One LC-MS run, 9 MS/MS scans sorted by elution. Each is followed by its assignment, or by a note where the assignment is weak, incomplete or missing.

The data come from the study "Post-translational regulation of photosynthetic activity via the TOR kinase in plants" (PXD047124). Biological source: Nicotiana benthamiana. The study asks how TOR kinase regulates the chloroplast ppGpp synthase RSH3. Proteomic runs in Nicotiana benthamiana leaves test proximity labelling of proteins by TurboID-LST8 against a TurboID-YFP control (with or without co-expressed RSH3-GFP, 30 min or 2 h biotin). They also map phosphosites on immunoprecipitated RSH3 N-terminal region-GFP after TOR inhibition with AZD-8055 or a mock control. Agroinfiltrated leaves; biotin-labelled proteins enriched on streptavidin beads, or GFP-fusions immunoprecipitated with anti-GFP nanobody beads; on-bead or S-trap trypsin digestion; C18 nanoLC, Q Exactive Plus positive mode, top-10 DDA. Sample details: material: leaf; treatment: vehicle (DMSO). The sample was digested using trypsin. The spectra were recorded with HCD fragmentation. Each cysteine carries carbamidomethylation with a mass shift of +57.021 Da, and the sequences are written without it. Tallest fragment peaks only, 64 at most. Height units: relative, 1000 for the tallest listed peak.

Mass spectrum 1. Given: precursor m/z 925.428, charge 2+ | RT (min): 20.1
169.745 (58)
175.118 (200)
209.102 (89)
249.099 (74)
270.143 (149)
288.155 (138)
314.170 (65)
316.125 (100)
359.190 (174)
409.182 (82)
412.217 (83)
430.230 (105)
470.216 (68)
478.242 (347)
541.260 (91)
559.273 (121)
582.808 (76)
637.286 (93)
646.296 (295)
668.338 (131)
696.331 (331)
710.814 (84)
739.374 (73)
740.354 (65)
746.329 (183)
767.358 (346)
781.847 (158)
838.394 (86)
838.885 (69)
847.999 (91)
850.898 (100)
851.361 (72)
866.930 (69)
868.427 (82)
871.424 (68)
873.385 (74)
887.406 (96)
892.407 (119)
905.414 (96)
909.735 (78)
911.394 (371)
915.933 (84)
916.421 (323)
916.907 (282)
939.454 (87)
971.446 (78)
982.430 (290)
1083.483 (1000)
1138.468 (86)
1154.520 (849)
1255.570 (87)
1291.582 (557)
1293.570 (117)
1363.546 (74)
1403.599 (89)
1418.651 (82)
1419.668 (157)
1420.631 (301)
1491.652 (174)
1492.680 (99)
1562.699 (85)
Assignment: no reliable match
Precursor neutral mass: 1848.841 Da

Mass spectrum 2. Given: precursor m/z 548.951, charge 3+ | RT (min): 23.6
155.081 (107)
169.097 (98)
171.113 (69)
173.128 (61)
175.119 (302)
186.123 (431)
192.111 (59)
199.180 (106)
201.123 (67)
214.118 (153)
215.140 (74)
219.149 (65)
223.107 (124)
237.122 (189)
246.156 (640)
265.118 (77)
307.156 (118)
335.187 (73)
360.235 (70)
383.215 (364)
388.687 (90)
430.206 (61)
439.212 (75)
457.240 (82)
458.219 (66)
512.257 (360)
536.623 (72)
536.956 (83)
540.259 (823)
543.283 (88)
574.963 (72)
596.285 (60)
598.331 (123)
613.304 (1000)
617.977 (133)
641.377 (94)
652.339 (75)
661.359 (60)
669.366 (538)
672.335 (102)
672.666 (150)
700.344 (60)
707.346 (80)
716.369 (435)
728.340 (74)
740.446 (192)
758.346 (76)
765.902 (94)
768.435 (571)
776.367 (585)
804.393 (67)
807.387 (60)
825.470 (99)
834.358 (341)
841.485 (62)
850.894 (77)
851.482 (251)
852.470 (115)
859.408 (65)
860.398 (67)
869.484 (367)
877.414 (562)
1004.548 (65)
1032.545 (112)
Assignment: NVIRDAVTYTEHAR [99%]
Elemental formula: C70H113N23O23
Matched intensity: 66%
Precursor neutral mass: 1643.831 Da
Interpreted peaks:
613.304: y5
246.156: y2
776.367: y6
768.435: b7
877.414: y7
669.366: b6
716.369: y12²⁺
186.123: a2
869.484: b8
383.215: y3
512.257: y4
175.119: y1
237.122: internal TY-CO
214.118: b2
598.331: b5
307.156: y5²⁺
1032.545: b9
765.902: y13²⁺
388.687: y6²⁺
265.118: internal TY
652.339: b6-NH3
439.212: y7²⁺
335.187: b6²⁺
171.113: internal AV
201.123: internal VT
859.408: y7-H2O
1004.548: a9
841.485: a8
173.128: internal VT-CO
430.206: y7-H2O²⁺
700.344: b12²⁺
192.111: y3²⁺

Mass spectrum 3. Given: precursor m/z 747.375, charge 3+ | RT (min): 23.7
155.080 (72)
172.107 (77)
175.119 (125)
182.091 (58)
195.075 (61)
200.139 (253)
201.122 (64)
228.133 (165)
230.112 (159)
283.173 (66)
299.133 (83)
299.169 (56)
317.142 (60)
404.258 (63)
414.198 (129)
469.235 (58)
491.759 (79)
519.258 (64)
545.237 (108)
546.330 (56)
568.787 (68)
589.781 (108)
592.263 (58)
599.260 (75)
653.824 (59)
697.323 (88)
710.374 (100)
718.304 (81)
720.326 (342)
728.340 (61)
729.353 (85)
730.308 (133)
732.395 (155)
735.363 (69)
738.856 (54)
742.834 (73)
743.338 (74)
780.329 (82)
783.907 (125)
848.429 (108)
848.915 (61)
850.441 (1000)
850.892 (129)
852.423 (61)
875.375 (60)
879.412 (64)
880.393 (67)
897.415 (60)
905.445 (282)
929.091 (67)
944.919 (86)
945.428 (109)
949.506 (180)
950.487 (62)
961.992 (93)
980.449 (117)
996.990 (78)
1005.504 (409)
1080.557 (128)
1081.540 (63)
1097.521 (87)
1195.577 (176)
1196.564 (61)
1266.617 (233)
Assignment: TQSINEFLKPAEGENYSRR isolated at M+1 [99%]
Elemental formula: C96H151N29O33
Matched intensity: 24%
Precursor neutral mass: 2239.103 Da (M+1 peak)
Interpreted peaks:
1005.504: y17²⁺
905.445: y15²⁺
230.112: b2
783.907: y13²⁺
175.119: y1
589.781: y10²⁺
848.429: y14²⁺
710.374: y12²⁺
961.992: y16²⁺
299.133: b3-H2O
996.990: y17-NH3²⁺
317.142: b3
653.824: y11²⁺

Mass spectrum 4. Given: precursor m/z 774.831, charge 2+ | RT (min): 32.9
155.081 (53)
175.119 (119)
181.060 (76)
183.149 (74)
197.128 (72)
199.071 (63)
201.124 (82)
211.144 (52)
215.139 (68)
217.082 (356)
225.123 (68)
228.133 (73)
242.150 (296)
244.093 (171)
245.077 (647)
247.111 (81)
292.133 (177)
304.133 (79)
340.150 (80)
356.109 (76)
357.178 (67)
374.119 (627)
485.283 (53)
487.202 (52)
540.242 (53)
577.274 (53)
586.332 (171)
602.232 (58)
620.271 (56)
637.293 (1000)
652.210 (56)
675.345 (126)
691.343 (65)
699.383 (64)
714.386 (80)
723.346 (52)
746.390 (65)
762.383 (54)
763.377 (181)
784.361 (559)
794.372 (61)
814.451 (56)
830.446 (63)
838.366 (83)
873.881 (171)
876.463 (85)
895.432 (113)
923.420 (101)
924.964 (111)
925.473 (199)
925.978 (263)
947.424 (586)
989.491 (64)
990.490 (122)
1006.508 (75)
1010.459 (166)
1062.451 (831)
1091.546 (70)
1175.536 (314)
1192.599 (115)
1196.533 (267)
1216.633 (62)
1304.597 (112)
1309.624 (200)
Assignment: DEEIDYFPSRYD [99%]
Elemental formula: C69H93N15O26
Matched intensity: 49%
Precursor neutral mass: 1547.647 Da
Interpreted peaks:
637.293: y5
1062.451: y8
245.077: b2
374.119: b3
947.424: y7
784.361: y6
217.082: a2
1175.536: y9
356.109: b3-H2O
602.232: b5
620.271: y5-NH3
540.242: y4
487.202: b4

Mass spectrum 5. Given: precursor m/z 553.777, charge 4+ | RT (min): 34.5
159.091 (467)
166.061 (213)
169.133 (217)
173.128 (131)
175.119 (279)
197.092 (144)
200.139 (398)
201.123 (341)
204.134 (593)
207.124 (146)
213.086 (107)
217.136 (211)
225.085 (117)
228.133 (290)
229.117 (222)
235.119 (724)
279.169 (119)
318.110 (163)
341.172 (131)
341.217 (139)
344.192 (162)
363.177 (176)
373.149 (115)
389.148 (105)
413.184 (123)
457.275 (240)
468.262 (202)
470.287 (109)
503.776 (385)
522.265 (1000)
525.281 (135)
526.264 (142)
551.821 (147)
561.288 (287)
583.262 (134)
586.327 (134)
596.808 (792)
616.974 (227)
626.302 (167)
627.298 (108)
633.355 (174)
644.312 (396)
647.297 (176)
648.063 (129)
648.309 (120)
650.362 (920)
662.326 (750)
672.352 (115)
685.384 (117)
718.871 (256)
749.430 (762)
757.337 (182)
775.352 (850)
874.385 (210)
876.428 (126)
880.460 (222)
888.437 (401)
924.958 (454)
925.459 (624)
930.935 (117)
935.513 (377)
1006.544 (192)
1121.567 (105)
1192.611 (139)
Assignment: GAPHPPSMLMADAWVKPYSR isolated at M+1 [99%]
Elemental formula: C100H151N27O26S2
Matched intensity: 67%
Precursor neutral mass: 2211.079 Da (M+1 peak)
Interpreted peaks:
522.265: y4
650.362: y5
775.352: b8
596.808: y10²⁺
749.430: y6
662.326: y11²⁺
235.119: internal PH
925.459: y16²⁺ 13C
159.091: imm. W
924.958: y16²⁺
888.437: b9
644.312: b7
503.776: y8²⁺
935.513: y7
561.288: y9²⁺
175.119: y1
718.871: y12²⁺
616.974: y16³⁺
468.262: y7²⁺
1006.544: y8
757.337: b8-H2O
363.177: b4
647.297: internal PHPPSM
626.302: b7-H2O
318.110: internal MAD
207.124: internal PH-CO
1192.611: y10
876.428: y15²⁺
413.184: internal PPSM
373.149: internal DAW
1121.567: y9
389.148: internal MADA

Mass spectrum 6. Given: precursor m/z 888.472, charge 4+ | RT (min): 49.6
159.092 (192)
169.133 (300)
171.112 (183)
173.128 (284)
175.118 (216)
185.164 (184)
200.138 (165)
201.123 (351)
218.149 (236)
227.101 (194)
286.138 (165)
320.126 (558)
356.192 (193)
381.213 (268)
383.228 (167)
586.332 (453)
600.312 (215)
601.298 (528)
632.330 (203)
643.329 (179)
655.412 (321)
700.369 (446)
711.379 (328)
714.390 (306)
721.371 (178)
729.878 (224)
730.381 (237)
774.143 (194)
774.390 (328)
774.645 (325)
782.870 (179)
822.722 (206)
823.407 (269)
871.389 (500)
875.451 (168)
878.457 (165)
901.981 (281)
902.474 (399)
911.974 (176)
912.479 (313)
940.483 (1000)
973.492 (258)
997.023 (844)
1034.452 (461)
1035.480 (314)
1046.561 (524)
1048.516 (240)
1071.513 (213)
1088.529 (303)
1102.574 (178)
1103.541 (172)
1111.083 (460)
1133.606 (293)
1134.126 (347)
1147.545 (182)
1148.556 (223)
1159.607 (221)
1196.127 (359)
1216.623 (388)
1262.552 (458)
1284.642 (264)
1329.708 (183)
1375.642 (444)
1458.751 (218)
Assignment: KVISNIFNNEGLEVLGWRPVPVDSSVVGYYAK isolated at M+1 [90%]
Elemental formula: C164H253N41O47
Matched intensity: 49%
Precursor neutral mass: 3549.859 Da (M+1 peak)
Interpreted peaks:
940.483: y17²⁺
997.023: y18²⁺
601.298: y5
1046.561: y19²⁺
1111.083: y20²⁺
700.369: y6
1216.623: b11
1196.127: y22²⁺
201.123: y2-NH3
655.412: b6
912.479: y16²⁺ 13C
1088.529: y10
1133.606: b20²⁺
381.213: y3
1284.642: y12
973.492: y9
730.381: b13²⁺ 13C
218.149: y2
729.878: b13²⁺
1159.607: b10
1458.751: b13
600.312: b11-NH3²⁺
159.092: imm. W
1329.708: b12
171.112: internal GL
721.371: b13-NH3²⁺
1102.574: y20-NH3²⁺
911.974: y16²⁺
200.138: y2-H2O

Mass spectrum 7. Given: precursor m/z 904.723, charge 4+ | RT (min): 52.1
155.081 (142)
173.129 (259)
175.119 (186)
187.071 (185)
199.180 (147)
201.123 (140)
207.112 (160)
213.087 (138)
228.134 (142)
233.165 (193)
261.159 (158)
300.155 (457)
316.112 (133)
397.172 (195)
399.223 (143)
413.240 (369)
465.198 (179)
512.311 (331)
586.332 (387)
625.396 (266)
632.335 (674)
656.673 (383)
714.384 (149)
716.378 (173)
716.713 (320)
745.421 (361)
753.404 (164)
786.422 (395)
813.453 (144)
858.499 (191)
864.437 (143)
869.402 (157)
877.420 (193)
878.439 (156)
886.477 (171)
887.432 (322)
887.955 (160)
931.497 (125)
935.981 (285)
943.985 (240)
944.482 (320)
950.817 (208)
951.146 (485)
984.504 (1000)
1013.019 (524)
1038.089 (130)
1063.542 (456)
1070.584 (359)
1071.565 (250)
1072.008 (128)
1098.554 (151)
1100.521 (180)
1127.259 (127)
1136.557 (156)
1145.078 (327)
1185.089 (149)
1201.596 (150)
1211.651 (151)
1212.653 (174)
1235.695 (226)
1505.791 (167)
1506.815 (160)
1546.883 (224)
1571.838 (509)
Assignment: ADLLVLLSDVDGLYTGPPSDPQSELIHTYVKEK isolated at M+3 [90%]
Elemental formula: C163H258N38O54
Matched intensity: 41%
Precursor neutral mass: 3614.863 Da (M+3 peak)
Interpreted peaks:
984.504: y17²⁺
1013.019: y18²⁺
1571.838: y13
300.155: b3
1063.542: y19²⁺
786.422: y13²⁺
656.673: y17³⁺
413.240: b4
512.311: b5
1145.078: y20²⁺
935.981: y16²⁺
625.396: b6
397.172: internal PPSD
187.071: b2
1212.653: b12 13C
886.477: y7-H2O
878.439: y15-H2O²⁺
1136.557: y20-NH3²⁺
1211.651: b12

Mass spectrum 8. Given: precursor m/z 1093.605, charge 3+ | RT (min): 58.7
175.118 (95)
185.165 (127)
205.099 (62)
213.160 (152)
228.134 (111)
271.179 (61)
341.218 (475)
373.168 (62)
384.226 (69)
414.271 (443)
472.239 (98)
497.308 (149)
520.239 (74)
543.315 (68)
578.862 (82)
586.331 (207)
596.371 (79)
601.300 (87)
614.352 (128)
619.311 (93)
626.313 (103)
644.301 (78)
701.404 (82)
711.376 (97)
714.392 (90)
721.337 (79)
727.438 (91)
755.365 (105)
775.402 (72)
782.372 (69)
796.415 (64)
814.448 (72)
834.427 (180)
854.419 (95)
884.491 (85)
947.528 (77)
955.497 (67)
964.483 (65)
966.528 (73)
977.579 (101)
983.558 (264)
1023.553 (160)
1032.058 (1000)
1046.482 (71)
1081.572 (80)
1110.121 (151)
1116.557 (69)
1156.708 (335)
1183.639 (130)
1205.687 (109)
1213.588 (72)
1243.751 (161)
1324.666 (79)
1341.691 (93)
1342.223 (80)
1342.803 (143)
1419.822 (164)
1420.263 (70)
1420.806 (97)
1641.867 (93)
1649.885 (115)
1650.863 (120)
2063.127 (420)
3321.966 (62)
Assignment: LVQVGVTDVFGVPGDFNLTLLDHLIAEPGLK isolated at M+2 [90%]
Elemental formula: C152H242N36O44
Matched intensity: 51%
Precursor neutral mass: 3277.793 Da (M+2 peak)
Interpreted peaks:
1032.058: y19²⁺
341.218: b3
414.271: y4
2063.127: y19
1419.822: y13
1023.553: y19-NH3²⁺
213.160: b2
1110.121: y21²⁺
497.308: b5
1183.639: y22²⁺
614.352: y6
185.165: a2
228.134: internal VQ
1205.687: y11
977.579: y9
727.438: y7
701.404: y13-H2O²⁺
596.371: b6
644.301: internal PGDFNL
384.226: internal VQVG
543.315: y5
205.099: internal FG

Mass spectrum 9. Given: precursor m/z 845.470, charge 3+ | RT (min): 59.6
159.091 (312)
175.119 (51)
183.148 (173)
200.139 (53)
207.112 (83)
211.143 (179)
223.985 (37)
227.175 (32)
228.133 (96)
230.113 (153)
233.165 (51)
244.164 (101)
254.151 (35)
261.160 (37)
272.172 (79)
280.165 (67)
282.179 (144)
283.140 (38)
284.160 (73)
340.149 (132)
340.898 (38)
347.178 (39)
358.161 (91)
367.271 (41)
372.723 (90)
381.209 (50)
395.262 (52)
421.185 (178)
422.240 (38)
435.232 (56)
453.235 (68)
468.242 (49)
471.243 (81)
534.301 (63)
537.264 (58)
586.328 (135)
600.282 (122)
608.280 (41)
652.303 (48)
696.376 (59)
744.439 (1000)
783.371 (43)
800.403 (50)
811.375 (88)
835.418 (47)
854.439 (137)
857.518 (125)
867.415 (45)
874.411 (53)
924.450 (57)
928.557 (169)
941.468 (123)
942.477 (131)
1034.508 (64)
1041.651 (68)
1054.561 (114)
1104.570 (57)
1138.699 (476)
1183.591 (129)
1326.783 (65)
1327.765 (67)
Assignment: SFWINYVSPLSTPLAIPLVYPR isolated at M+1 [99%]
Elemental formula: C124H185N27O30
Matched intensity: 57%
Precursor neutral mass: 2533.388 Da (M+1 peak)
Interpreted peaks:
744.439: y6
1138.699: y10
159.091: imm. W
211.143: internal PL
421.185: b3
183.148: internal PL-CO
928.557: y8
282.179: internal PLA
857.518: y7
228.133: internal IN
372.723: y6²⁺
811.375: b6
207.112: a2
272.172: y2
284.160: internal VSP
1041.651: y9
1326.783: y12
534.301: y4
435.232: y3
200.139: internal IN-CO
395.262: internal PLAI
175.119: y1